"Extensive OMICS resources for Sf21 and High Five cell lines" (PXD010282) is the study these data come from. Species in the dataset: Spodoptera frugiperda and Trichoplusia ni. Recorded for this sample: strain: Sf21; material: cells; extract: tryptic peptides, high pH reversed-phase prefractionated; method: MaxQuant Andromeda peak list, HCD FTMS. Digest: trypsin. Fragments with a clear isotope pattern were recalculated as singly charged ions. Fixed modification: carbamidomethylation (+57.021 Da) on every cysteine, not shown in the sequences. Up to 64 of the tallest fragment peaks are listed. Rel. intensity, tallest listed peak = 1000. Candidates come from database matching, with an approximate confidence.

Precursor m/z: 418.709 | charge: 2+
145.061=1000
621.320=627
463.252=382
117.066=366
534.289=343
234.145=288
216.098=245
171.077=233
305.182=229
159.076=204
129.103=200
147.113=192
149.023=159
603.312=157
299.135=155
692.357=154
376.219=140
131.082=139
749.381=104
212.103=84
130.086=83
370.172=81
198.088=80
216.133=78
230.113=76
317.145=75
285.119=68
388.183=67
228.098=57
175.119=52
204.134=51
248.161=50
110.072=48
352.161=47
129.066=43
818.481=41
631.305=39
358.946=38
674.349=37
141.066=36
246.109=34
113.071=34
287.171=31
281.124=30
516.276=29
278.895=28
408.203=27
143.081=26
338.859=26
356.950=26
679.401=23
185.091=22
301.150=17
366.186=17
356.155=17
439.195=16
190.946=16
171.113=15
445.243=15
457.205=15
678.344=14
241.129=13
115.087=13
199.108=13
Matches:
1. SGASASAASK 0.99
Calculated mass: 835.4036 Da; Backbone bonds with an ion: 9 of 9; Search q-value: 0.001; From protein: Late histone H1-like (LOC118278895, A0A9R0DHV2); Location: 130-139; Observed mass: 835.403 Da; Residues the ladder does not order: none
Ion assignments: 115.087 = internal AA-CO, 117.066 = a2, 129.066 = internal GA, 129.103 = y1-H2O, 130.086 = y1-NH3, 131.082 = internal AS-CO, 141.066 = internal AS-H2O, 143.081 = internal AA, 145.061 = b2, 147.113 = y1, 159.076 = internal AS, 198.088 = b3-H2O, 212.103 = internal ASA-H2O, 216.098 = b3, 216.133 = y2-H2O, 228.098 = internal SAS-H2O, 230.113 = internal ASA, 234.145 = y2, 246.109 = internal SAS, 285.119 = b4-H2O, 287.171 = y3-H2O, 301.150 = internal ASAA, 305.182 = y3, 317.145 = internal ASAS, 356.155 = b5-H2O, 366.186 = y9-H2O(2+), 376.219 = y4, 445.243 = y5-H2O, 463.252 = y5, 516.276 = y6-H2O, 534.289 = y6, 603.312 = y7-H2O, 621.320 = y7, 674.349 = y8-H2O, 692.357 = y8, 749.381 = y9